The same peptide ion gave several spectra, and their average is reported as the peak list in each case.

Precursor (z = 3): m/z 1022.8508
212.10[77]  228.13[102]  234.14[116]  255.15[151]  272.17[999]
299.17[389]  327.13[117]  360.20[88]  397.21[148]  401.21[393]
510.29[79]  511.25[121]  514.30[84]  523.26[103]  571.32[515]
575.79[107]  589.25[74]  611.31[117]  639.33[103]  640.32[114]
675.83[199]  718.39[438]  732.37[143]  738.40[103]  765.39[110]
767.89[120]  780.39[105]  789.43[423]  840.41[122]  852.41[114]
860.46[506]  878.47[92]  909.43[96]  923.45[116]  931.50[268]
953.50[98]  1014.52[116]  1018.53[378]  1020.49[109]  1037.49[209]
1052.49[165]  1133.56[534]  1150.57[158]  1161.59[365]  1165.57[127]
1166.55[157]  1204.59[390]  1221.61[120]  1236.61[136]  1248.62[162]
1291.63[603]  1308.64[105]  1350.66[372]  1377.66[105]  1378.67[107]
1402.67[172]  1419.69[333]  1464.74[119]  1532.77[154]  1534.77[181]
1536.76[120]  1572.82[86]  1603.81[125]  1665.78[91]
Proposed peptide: AINPDPTAEQLAEIAIQSADSAAAFGIEPR (confident)
Modifications: none | Calculated mass: 3065.5306 Da | Intensity explained: 68% | Order not shown by the fragments: A1-N3, P4-D5, P6-A8, P29-R30
Labelled peaks:
212.10[77](int. NP)  228.13[102](int. IN)  234.14[116](n/a)  255.15[151](y(2)-NH3)  272.17[999](y(2))
299.17[389](b(3))  327.13[117](int. NPD)  360.20[88](n/a)  397.21[148](int. GIEP)  401.21[393](y(3))
510.29[79](n/a)  511.25[121](b(5))  514.30[84](y(4))  523.26[103](n/a)  571.32[515](y(5))
575.79[107](n/a)  589.25[74](n/a)  611.31[117](n/a)  639.33[103](n/a)  640.32[114](int. PTAEQL)
675.83[199](n/a)  718.39[438](y(6))  732.37[143](n/a)  738.40[103](n/a)  765.39[110](n/a)
767.89[120](n/a)  780.39[105](b(8))  789.43[423](y(7))  840.41[122](n/a)  852.41[114](n/a)
860.46[506](y(8))  878.47[92](n/a)  909.43[96](b(9))  923.45[116](y(27)(3+))  931.50[268](y(9))
953.50[98](n/a)  1014.52[116](n/a)  1018.53[378](y(10))  1020.49[109](n/a)  1037.49[209](b(10))
1052.49[165](n/a)  1133.56[534](y(11))  1150.57[158](b(11))  1161.59[365](n/a)  1165.57[127](n/a)
1166.55[157](n/a)  1204.59[390](y(12))  1221.61[120](b(12))  1236.61[136](n/a)  1248.62[162](n/a)
1291.63[603](y(13))  1308.64[105](n/a)  1350.66[372](b(13))  1377.66[105](n/a)  1378.67[107](n/a)
1402.67[172](n/a)  1419.69[333](y(14))  1464.74[119](n/a)  1532.77[154](y(15))  1534.77[181](b(15))
1536.76[120](n/a)  1572.82[86](n/a)  1603.81[125](y(16))  1665.78[91](n/a)

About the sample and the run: The analysed material came from Escherichia coli. Fragmentation used: HCD.